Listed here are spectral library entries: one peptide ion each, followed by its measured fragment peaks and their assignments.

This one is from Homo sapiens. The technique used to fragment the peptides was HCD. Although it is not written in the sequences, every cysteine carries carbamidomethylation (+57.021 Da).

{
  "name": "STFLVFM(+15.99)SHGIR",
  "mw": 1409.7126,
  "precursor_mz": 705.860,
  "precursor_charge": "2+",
  "mzs": [110.071,110.311,120.080,124.419,129.102,130.086,133.875,143.080,157.132,173.129,175.118,185.164,199.106,201.124,215.138,229.117,233.163,261.158,273.122,305.179,318.143,322.186,336.154,345.222,372.183,407.253,407.694,413.214,432.209,449.237,450.246,482.277,483.445,548.302,569.314,652.347,665.343,709.655,716.350,781.408,799.413,863.404,864.420,865.456,898.484,962.482,1011.572,1075.575,1137.137],
  "intensities": [8,7,89,3,5,5,3,5,4,5,12,8,5,7,5,4,21,26,6,6,99,10,49,25,5,6,6,7,11,33,8,10,6,5,31,32,7,6,22,6,100,65,11,10,57,26,27,8,7],
  "assignment": ["imm(H)","","imm(F)","","","","","","","","y1","","","","","","int. FL-CO","int. FL","","","b3-H2O","","b3","y3","","","","","y7(2+)","b4","","y4","","b5","y5","y6-CH4SO","","","y6","","y7-CH4SO","y7","","","y8-CH4SO","y8","y9-CH4SO","y9",""]
}
Est. probability: 99%